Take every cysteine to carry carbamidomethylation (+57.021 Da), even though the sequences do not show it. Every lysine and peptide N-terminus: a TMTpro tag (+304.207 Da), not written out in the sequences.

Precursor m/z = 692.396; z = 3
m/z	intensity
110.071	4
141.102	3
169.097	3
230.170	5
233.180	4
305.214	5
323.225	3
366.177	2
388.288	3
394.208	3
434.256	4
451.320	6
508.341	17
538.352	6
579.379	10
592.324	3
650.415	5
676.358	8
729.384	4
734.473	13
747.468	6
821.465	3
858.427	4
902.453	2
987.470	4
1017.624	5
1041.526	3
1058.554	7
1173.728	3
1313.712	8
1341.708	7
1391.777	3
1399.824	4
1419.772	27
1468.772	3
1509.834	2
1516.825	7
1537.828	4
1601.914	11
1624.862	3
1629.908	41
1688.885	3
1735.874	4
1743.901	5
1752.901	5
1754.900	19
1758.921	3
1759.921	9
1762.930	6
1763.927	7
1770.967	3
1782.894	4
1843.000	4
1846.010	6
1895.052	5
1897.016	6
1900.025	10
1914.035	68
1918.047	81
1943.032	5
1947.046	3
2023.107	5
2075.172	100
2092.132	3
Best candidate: EQNPERPSVPVSK
Certainty: fairly confident, 90%
Mods: only the fixed ones; Chemical formula: C78[13C]14H153N21[15N]4O28; Monoisotopic mass: 2074.1668 Da; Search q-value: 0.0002; Residues the ladder does not order: Q2-N3, P4-E5, P7-V9, P10-V11
Peak annotations: 451.320 (y1); 538.352 (y2); 734.473 (y4); 1017.624 (y7); 1173.728 (y8); 1399.824 (y10); 821.465 (y12^2); 434.256 (b1); 676.358 (b3); 902.453 (b5); 1058.554 (b6); 1341.708 (b9); 1537.828 (b11); 1624.862 (b12); 1041.526 (b6-NH3); 1313.712 (a9); 1509.834 (a11); 2075.172 (precursor); 305.214 (cleaved tag)

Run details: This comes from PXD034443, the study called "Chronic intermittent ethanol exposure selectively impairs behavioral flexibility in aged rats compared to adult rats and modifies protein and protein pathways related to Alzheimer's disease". The sample under study is from Rattus norvegicus. The sample: material: hippocampus; time: aged (70 weeks old at start); tmt mix: ethanol gavage and water gavage rats; fraction: 22. The sample was digested using trypsin. The instrument was Q Exactive HF.